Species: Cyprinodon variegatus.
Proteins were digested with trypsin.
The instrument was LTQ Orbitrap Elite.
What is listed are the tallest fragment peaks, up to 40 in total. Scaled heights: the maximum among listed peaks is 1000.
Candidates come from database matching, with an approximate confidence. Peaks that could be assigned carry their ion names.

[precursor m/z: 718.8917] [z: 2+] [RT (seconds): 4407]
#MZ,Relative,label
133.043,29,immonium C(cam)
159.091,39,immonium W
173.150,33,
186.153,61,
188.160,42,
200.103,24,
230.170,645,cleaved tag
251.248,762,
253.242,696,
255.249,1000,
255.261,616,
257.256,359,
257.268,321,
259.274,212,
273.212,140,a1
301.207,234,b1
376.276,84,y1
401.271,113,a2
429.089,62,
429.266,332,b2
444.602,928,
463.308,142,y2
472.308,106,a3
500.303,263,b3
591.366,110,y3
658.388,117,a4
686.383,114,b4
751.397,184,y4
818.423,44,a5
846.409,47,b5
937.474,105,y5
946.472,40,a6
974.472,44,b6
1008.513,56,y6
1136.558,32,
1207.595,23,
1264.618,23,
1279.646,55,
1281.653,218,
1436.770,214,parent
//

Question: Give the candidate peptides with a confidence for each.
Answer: (tmt)-AQAWC(cam)QSK(tmt) - 99%